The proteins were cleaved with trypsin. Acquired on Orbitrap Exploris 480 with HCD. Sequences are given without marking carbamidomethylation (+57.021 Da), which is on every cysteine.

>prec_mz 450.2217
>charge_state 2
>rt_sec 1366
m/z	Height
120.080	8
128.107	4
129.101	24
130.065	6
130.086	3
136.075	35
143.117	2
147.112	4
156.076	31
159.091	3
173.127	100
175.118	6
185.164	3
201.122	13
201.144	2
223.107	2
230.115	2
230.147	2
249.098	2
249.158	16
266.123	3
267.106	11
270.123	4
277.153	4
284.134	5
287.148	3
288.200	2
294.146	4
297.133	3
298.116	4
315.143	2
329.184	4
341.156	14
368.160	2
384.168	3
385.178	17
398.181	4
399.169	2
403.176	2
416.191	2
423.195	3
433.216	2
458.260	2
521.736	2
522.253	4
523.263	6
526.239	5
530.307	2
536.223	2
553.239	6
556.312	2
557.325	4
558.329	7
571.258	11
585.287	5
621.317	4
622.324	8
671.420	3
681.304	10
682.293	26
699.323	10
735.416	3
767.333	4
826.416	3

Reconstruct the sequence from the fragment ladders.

The precursor ion (m/z 450.2217, charge 2+) has a neutral mass of 898.429 Da.

y ladder, read from the C-terminal end, beginning with water plus a proton (19.018):
y1 156.076: +137.058 = H
y2 284.134: +128.058 = Q
y3 385.178: +101.044 = T
y4 571.258: +186.080 = W
y5 699.323: +128.065 = Q
From the final y ion to the full peptide (MH+): 200.11 = maybe L/I + S, or T + V; order not shown

What the steps support is (200.11 Da)QWTQH; they leave the rest open.

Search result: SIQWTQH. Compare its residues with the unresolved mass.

200.11 = SI (calculated 200.116)
The whole peptide comes to 898.430 Da, against 898.429 measured.

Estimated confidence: very high, 99%
Peak labels:
| m/z | ion |
|---|---|
| 156.08 | y1 |
| 159.09 | imm. W |
| 173.13 | a2 |
| 201.12 | b2 |
| 266.12 | y2-H2O |
| 267.11 | y2-NH3 |
| 284.13 | y2 |
| 287.15 | internal QW-CO |
| 315.14 | internal QW |
| 341.16 | y5-H2O 2+ |
| 385.18 | y3 |
| 398.18 | internal QWT-H2O |
| 416.19 | internal QWT |
| 571.26 | y4 |
| 681.30 | y5-H2O |
| 682.29 | y5-NH3 |
| 699.32 | y5 |